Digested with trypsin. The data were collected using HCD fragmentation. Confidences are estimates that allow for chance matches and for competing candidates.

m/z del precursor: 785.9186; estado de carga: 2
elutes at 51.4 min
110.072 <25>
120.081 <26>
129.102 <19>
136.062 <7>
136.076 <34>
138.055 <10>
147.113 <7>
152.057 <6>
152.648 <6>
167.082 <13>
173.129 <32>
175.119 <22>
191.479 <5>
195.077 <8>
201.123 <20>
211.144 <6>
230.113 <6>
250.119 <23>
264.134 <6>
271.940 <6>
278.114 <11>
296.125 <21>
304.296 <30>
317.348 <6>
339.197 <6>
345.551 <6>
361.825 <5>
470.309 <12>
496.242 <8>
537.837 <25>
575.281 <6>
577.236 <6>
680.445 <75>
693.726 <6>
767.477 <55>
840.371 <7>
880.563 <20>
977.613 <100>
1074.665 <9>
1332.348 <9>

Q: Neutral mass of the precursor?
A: 1569.823 Da, i.e. (m/z − 1.00728) × 2.

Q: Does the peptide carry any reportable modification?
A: Yes, it is modified: phosphorylation on S4.

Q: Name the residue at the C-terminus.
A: Arginine (R)

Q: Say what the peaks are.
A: y1 +R 175.119 | y4 +PVV 470.309 | y6 +PL 680.445 | y7 +S 767.477 | y8 +L 880.563 | y9 +P 977.613 | y10 +P 1074.665 | y10^2 537.837 | b2 +SL 201.123 | b5-98 496.242 | a2 173.129 | int(PL) 211.144

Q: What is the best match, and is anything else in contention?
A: SLES[Phospho]PPLSPLPVVR
Confidence in the match: very high

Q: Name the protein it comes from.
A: Retinoblastoma-like protein 1 (A0A913WS50), residues 955 to 968.

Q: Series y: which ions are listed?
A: y1, y4, y6, y7, y8, y9 and y10.

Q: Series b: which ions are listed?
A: b2.

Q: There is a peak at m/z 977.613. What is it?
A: m/z 977.613 corresponds to y9, i.e. the last 9 residues (PLSPLPVVR), charge 1+.